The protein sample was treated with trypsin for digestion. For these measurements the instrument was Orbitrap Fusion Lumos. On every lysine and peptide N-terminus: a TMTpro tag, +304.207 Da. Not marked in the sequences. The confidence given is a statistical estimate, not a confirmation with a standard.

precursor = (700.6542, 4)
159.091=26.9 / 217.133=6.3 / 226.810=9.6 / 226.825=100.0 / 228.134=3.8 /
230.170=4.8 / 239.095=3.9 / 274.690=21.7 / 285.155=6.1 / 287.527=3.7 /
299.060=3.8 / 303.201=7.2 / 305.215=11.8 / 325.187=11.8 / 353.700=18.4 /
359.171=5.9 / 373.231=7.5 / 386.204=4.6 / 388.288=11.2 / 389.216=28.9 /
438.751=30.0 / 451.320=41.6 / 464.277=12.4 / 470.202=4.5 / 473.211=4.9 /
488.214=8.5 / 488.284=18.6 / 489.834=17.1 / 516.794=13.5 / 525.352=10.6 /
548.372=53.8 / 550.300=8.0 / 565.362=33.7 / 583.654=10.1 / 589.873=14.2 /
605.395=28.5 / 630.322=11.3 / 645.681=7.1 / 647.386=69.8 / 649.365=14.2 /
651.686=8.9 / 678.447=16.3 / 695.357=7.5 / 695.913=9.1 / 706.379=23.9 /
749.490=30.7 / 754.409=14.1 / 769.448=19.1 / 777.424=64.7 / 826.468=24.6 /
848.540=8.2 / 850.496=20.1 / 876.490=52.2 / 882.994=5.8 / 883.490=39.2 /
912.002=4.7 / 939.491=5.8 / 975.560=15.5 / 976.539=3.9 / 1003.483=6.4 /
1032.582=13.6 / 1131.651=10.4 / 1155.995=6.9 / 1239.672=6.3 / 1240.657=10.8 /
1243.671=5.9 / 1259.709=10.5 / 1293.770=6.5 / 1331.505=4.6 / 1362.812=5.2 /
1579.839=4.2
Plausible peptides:
* KQLAEDPFNNWVALNK - high, 99%
Modifications: only the fixed ones | Calculated monoisotopic mass: 2798.5901 Da | Error: -0.9 ppm | Intensity explained: 34% | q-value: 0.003 | Precursor neutral mass: 2798.588 Da | Peptide ends: one end was not made by the enzyme
Peak identities:
| m/z | ion |
|---|---|
| 159.091 | W immonium |
| 305.215 | whole tag |
| 359.171 | int. PFN |
| 451.320 | y1 |
| 473.211 | int. PFNN |
| 489.834 | b3++ |
| 525.352 | b4++ |
| 565.362 | y2 |
| 589.873 | b5++ |
| 647.386 | b6++ |
| 678.447 | y3 |
| 695.913 | b7++ |
| 749.490 | y4 |
| 769.448 | b8++ |
| 826.468 | b9++ |
| 883.490 | b10++ |
| 976.539 | b11++ |
| 1131.651 | y7-NH3 |
| 1293.770 | b6 |